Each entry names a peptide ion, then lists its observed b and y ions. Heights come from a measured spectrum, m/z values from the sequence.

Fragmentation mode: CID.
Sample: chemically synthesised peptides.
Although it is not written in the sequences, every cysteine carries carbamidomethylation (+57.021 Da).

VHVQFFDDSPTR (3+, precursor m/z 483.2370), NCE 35
175.119(3) "y1"; 187.113(8) "y3 2+"; 230.629(11) "y4 2+"; 237.135(5) "b2"; 276.167(5) "y2"
288.143(9) "y5 2+"; 306.169(9) "b5 2+"; 345.656(17) "y6 2+"; 373.219(77) "y3"; 379.703(100) "b6 2+"
419.190(22) "y7 2+"; 437.216(55) "b7 2+"; 460.251(35) "y4"; 464.262(23) "b4"; 492.725(6) "y8 2+"
494.730(19) "b8 2+"; 538.246(98) "b9 2+"; 575.278(50) "y5"; 586.772(1) "b10 2+"; 606.288(1) "y10 2+"
611.330(78) "b5"; 637.296(2) "b11 2+"; 690.305(84) "y6"; 758.398(27) "b6"; 837.374(4) "y7"
873.425(12) "b7"; 984.442(1) "y8"; 988.452(3) "b8"; 1075.484(3) "b9"

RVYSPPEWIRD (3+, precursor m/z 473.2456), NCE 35
134.045(1) "y1"; 202.119(1) "y3 2+"; 253.640(2) "b4 2+"; 256.177(2) "b2"; 290.146(20) "y2"
295.158(29) "y4 2+"; 302.166(40) "b5 2+"; 350.692(42) "b6 2+"; 403.230(43) "y3"; 408.206(25) "y6 2+"
415.214(67) "b7 2+"; 419.240(16) "b3"; 456.732(100) "y7 2+"; 500.248(5) "y8 2+"; 506.272(90) "b4"
508.253(53) "b8 2+"; 564.795(25) "b9 2+"; 589.309(78) "y4"; 603.325(14) "b5"; 631.314(34) "y10 2+"
642.846(33) "b10 2+"; 700.378(17) "b6"; 718.352(37) "y5"; 815.405(36) "y6"; 829.420(25) "b7"
999.489(1) "y8"; 1015.500(2) "b8"

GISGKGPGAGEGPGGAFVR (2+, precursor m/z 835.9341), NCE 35
258.145(1) "b3"; 274.187(1) "y2"; 315.166(1) "b4"; 363.201(1) "b9 2+"; 421.256(4) "y3"
443.261(8) "b5"; 445.230(1) "y9 2+"; 456.233(1) "b11 2+"; 473.741(1) "y10 2+"; 492.293(3) "y4"
500.283(13) "b6"; 509.259(1) "y11 2+"; 533.270(1) "b13 2+"; 549.314(3) "y5"; 586.296(2) "y13 2+"
590.291(1) "b15 2+"; 597.336(2) "b7"; 606.336(3) "y6"; 614.807(4) "y14 2+"; 654.357(4) "b8"
678.855(15) "y15 2+"; 699.344(1) "b17 2+"; 703.389(11) "y7"; 707.365(28) "y16 2+"; 725.394(12) "b9"
750.881(51) "y17 2+"; 760.410(36) "y8"; 782.416(7) "b10"; 807.423(3) "y18 2+"; 889.453(6) "y9"
911.458(15) "b11"; 946.474(33) "y10"; 968.480(4) "b12"; 1017.511(6) "y11"; 1074.533(5) "y12"
1122.554(1) "b14"; 1171.585(51) "y13"; 1179.575(1) "b15"; 1228.607(100) "y14"; 1250.612(3) "b16"
1356.702(1) "y15"; 1397.681(1) "b17"; 1413.723(1) "y16"; 1496.749(7) "b18"

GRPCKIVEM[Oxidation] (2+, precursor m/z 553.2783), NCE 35
166.053(27) "y1"; 214.130(22) "b2"; 236.110(1) "b4 2+"; 295.096(30) "y2"; 300.158(1) "b5 2+"
311.183(3) "b3"; 318.175(1) "y5 2+"; 356.700(7) "b6 2+"; 394.164(16) "y3"; 398.191(42) "y6 2+"
406.234(23) "b7 2+"; 446.717(19) "y7 2+"; 470.755(77) "b8 2+"; 471.213(77) "b4"; 507.248(18) "y4"
524.768(4) "y8 2+"; 599.308(29) "b5"; 635.343(4) "y5"; 712.392(60) "b6"; 795.374(2) "y6"
811.461(100) "b7"; 892.427(29) "y7"; 940.503(58) "b8"

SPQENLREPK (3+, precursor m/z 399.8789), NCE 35
147.113(4) "y1"; 185.092(14) "b2"; 187.108(1) "y3 2+"; 244.166(74) "y2"; 265.158(2) "y4 2+"
313.151(4) "b3"; 321.700(7) "y5 2+"; 373.208(3) "y3"; 378.722(13) "y6 2+"; 413.214(9) "b7 2+"
442.193(2) "b4"; 443.243(39) "y7 2+"; 477.736(100) "b8 2+"; 507.272(93) "y8 2+"; 526.262(7) "b9 2+"
529.309(1) "y4"; 555.799(54) "y9 2+"; 556.236(54) "b5"; 642.393(5) "y5"; 669.320(1) "b6"
756.436(1) "y6"; 825.421(1) "b7"; 885.479(1) "y7"; 954.464(1) "b8"

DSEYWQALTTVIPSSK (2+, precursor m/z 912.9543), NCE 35
321.177(3) "y3"; 332.109(1) "b3"; 416.742(1) "y8 2+"; 418.230(96) "y4"; 473.284(1) "y9 2+"
495.172(4) "b4"; 531.314(32) "y5"; 630.382(8) "y6"; 665.872(1) "y12 2+"; 681.251(6) "b5"
731.430(22) "y7"; 747.404(1) "y13 2+"; 809.310(5) "b6"; 832.477(22) "y8"; 855.441(2) "y15 2+"
880.347(10) "b7"; 945.562(11) "y9"; 993.431(14) "b8"; 1016.599(12) "y10"; 1094.479(11) "b9"
1144.657(11) "y11"; 1195.527(4) "b10"; 1294.595(16) "b11"; 1330.737(8) "y12"; 1407.679(100) "b12"
1493.800(1) "y13"; 1504.732(2) "b13"; 1591.764(1) "b14"; 1678.796(1) "b15"

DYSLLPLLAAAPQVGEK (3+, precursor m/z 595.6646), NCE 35
167.092(1) "y3 2+"; 276.155(1) "y2"; 279.098(11) "b2"; 280.656(1) "y5 2+"; 329.182(11) "y6 2+"
333.177(4) "y3"; 364.701(4) "y7 2+"; 366.130(5) "b3"; 400.219(4) "y8 2+"; 432.245(6) "y4"
435.738(6) "y9 2+"; 479.214(6) "b4"; 492.280(6) "y10 2+"; 548.822(6) "y11 2+"; 560.304(9) "y5"
653.890(19) "y13 2+"; 657.357(100) "y6"; 689.350(3) "b6"; 710.432(11) "y14 2+"; 728.394(36) "y7"
753.948(49) "y15 2+"; 799.431(17) "y8"; 802.435(6) "b7"; 835.480(2) "y16 2+"; 870.468(6) "y9"
915.519(7) "b8"; 983.552(1) "y10"; 986.556(3) "b9"; 1057.593(5) "b10"; 1128.630(2) "b11"
1193.689(1) "y12"

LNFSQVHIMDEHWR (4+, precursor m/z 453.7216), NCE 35
175.119(3) "y1"; 181.103(1) "y2 2+"; 228.134(42) "b2"; 248.114(1) "y5 3+"; 249.632(7) "y3 2+"
314.154(53) "y4 2+"; 329.489(1) "y7 3+"; 361.198(9) "y2"; 375.175(12) "y8 3+"; 375.203(12) "b3"
408.198(8) "y9 3+"; 413.714(2) "b7 2+"; 437.187(7) "y6 2+"; 462.235(3) "b4"; 470.256(2) "b8 2+"
479.895(100) "y11 3+"; 484.563(2) "b12 3+"; 493.729(6) "y7 2+"; 498.257(2) "y3"; 546.589(1) "b13 3+"
590.293(1) "b5"; 593.290(34) "b10 2+"; 611.793(11) "y9 2+"; 627.300(1) "y4"; 657.811(1) "b11 2+"
675.822(14) "y10 2+"; 689.362(1) "b6"; 719.338(45) "y11 2+"; 726.340(1) "b12 2+"; 742.327(2) "y5"
792.872(1) "y12 2+"; 819.380(1) "b13 2+"; 826.421(1) "b7"; 873.367(1) "y6"; 939.505(1) "b8"
986.451(1) "y7"; 1070.545(1) "b9"; 1123.510(1) "y8"; 1222.579(1) "y9"

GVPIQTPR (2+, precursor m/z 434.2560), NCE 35
157.097(1) "b2"; 175.119(1) "y1"; 251.143(1) "y4 2+"; 254.150(1) "b3"; 272.172(1) "y2"
356.211(100) "y6 2+"; 367.234(1) "b4"; 373.219(1) "y3"; 405.745(1) "y7 2+"; 495.293(1) "b5"
501.278(1) "y4"; 596.340(1) "b6"; 614.362(1) "y5"; 693.393(1) "b7"; 711.415(5) "y6"
810.483(1) "y7"

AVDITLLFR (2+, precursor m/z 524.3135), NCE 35
171.113(13) "b2"; 175.119(5) "y1"; 274.681(1) "y4 2+"; 286.140(24) "b3"; 322.187(55) "y2"
325.205(1) "y5 2+"; 381.747(1) "y6 2+"; 399.224(29) "b4"; 435.271(42) "y3"; 439.261(4) "y7 2+"
488.795(1) "y8 2+"; 500.271(24) "b5"; 548.355(36) "y4"; 613.356(26) "b6"; 649.403(79) "y5"
726.440(43) "b7"; 762.487(19) "y6"; 873.508(10) "b8"; 877.514(100) "y7"; 976.583(1) "y8"